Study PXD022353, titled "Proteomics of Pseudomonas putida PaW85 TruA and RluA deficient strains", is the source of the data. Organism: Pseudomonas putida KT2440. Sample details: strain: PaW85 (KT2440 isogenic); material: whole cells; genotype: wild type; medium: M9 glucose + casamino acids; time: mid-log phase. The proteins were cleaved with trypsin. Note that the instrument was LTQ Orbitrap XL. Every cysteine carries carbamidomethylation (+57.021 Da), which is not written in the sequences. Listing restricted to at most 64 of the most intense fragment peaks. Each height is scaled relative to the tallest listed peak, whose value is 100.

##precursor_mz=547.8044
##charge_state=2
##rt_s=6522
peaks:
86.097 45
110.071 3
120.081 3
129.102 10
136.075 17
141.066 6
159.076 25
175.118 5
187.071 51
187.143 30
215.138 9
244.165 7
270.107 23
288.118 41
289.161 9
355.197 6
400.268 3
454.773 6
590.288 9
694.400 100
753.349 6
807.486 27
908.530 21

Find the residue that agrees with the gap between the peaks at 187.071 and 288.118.
The residue mass of threonine (T) is 101.048, which matches the gap of 101.047.

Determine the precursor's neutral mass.
1093.594 Da. Working: subtract the proton mass 1.00728 from the m/z, then multiply by 2.

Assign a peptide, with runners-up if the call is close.
GETLFFRPK
Probability: 99%

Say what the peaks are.
694.40 -> y5, 187.07 -> b2, 86.10 -> imm(L/I), 288.12 -> b3, 187.14 -> internal TL-CO, 807.49 -> y6, 159.08 -> a2, 270.11 -> b3-H2O, 908.53 -> y7, 129.10 -> y1-H2O, 215.14 -> internal TL, 244.17 -> y2, 454.77 -> y7^2, 120.08 -> imm(F), 400.27 -> y3

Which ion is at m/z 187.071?
Peak m/z 187.071 -> b2: the first 2 residues (GE), charge 1+.

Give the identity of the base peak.
The ion observed at m/z 694.400 is y5. It represents the last 5 residues (FFRPK), charge 1+.

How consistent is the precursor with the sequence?
With a calculated m/z of 547.8033, the error comes to +2.0 ppm.

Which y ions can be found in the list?
y2, y3, y5, y6 and y7.